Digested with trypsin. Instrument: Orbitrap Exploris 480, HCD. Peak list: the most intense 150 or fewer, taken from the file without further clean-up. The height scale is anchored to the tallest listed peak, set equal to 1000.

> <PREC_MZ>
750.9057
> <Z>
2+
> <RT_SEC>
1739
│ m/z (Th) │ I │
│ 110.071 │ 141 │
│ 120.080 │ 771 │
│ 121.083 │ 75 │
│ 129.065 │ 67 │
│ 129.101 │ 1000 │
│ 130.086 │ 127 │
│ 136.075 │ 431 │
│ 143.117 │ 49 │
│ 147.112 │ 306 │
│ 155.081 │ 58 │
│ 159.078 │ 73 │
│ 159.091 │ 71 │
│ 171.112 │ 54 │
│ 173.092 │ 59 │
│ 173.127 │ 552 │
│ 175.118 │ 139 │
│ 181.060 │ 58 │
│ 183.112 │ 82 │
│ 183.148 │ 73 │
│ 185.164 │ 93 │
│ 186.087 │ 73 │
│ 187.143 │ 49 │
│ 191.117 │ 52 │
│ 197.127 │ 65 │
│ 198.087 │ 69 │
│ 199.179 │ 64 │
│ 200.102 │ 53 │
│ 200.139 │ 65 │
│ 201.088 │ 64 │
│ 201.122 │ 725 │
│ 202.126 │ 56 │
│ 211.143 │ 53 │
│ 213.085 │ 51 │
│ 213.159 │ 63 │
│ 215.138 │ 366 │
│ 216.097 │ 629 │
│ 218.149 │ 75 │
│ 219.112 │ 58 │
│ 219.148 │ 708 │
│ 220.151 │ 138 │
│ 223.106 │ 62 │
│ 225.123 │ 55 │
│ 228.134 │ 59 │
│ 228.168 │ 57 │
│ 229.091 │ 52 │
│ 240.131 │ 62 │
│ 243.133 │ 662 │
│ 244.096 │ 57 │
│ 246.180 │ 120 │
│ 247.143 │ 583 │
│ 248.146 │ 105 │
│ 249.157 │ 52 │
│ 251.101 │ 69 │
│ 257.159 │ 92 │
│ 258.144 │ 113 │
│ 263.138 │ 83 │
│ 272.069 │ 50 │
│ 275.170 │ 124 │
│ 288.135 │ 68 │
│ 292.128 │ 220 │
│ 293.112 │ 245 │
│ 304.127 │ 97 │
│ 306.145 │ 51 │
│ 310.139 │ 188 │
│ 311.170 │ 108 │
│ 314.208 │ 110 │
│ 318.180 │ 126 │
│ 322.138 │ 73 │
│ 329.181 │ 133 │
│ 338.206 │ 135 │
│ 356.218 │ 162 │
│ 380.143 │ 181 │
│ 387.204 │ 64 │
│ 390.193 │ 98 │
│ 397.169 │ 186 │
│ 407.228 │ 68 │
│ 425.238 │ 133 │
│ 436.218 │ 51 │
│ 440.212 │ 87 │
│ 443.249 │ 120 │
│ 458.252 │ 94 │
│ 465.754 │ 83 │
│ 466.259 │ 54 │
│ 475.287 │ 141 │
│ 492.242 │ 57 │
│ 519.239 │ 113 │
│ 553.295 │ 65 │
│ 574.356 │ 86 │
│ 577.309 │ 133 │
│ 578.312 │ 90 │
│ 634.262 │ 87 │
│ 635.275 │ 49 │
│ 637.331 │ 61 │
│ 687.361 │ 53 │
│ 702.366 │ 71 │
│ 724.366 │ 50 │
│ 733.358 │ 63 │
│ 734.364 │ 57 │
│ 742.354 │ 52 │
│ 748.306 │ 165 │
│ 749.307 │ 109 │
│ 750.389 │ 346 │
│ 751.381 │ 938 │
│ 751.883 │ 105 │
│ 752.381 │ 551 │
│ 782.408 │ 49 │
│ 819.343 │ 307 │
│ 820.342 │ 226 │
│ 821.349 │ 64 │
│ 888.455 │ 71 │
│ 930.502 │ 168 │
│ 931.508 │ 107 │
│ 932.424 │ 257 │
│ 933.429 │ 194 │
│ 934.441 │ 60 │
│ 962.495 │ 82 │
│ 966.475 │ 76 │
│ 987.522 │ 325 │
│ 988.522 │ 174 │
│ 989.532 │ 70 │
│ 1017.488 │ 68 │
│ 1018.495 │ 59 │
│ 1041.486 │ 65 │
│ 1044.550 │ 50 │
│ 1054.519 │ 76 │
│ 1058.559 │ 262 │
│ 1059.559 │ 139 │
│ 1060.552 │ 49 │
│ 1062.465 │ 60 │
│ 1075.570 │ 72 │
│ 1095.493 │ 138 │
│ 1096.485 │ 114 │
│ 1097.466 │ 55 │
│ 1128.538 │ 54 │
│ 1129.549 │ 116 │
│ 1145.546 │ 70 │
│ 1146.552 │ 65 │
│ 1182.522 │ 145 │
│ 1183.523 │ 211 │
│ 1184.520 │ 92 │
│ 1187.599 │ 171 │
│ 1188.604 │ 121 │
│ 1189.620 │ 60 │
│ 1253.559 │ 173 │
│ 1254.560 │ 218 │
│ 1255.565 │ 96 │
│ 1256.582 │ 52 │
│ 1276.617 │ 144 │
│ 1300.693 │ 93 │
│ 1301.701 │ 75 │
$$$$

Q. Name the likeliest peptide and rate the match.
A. TVIEAGPC(cam)VVTQVK
Est. probability: 99%

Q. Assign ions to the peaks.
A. y_1 = 147.112; y_2 = 246.180; y_4 = 475.287; y_5 = 574.356; y_8 = 930.502; y_8++ = 465.754; y_9 = 987.522; y_10 = 1058.559; y_11 = 1187.599; y_12 = 1300.693; b_2 = 201.122; b_3 = 314.208; b_4 = 443.249; y_1-H2O = 129.101; y_1-NH3 = 130.086; y_2-H2O = 228.168; y_4-NH3 = 458.252; b_2-H2O = 183.112; b_4-H2O = 425.238; b_6-H2O = 553.295; a_2 = 173.127; internal-VTQ-H2O = 311.170; internal-VTQ = 329.181; b_2 isotope = 202.126; y_8++ isotope = 466.259; y_8 isotope = 931.508; y_9 isotope = 988.522; y_9 2nd isotope = 989.532; y_10 isotope = 1059.559; y_11 isotope = 1188.604; y_12 isotope = 1301.701

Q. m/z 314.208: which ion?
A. The ion b_3 accounts for m/z 314.208: the first 3 residues (TVI), charge 1+.

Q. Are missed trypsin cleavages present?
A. No missed sites.